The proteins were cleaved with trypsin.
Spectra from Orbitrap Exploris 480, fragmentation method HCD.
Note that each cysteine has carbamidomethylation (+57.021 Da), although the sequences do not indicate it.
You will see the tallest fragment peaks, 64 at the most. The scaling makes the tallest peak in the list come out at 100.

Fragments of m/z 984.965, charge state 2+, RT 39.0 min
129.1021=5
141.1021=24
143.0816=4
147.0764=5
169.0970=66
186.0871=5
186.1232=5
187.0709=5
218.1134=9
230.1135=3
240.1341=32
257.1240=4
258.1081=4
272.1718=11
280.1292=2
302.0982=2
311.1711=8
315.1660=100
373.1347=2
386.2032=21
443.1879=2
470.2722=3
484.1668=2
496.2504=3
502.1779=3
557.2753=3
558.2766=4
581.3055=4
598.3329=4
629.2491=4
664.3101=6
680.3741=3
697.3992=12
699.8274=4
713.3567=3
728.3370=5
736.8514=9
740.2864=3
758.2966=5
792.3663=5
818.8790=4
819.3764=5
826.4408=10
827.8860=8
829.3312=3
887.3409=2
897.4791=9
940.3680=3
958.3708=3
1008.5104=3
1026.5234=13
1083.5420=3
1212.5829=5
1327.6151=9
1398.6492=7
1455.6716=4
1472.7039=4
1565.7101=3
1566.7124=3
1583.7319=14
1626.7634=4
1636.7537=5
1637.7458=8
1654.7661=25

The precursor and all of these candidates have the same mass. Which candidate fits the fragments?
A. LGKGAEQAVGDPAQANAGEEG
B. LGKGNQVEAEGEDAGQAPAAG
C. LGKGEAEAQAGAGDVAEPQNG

B - LGKGNQVEAEGEDAGQAPAAG.

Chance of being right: 99%
Fragment matches: AP-CO internal 141.1021 | AA internal 143.0816 | y2 147.0764 | AP internal 169.0970 | GQ internal 186.0871 | GK internal 186.1232 | EG internal 187.0709 | y3 218.1134 | APA internal 240.1341 | AGQ internal 257.1240 | AEG internal 258.1081 | GED internal 302.0982 | APAA internal 311.1711 | y4 315.1660 | GEDA internal 373.1347 | y5 386.2032 | b5 470.2722 | b6-NH3 581.3055 | b6 598.3329 | b13 2+ 664.3101 | b7-NH3 680.3741 | b7 697.3992 | b14 2+ 699.8274 | b15 2+ 728.3370 | b16 2+ 792.3663 | b17-H2O 2+ 818.8790 | b17-NH3 2+ 819.3764 | b8 826.4408 | b17 2+ 827.8860 | b9 897.4791 | b10-H2O 1008.5104 | b10 1026.5234 | b11 1083.5420 | b12 1212.5829 | b13 1327.6151 | b14 1398.6492 | b15 1455.6716 | b16-H2O 1565.7101 | b16-NH3 1566.7124 | b16 1583.7319 | a17 1626.7634 | b17-H2O 1636.7537 | b17-NH3 1637.7458 | b17 1654.7661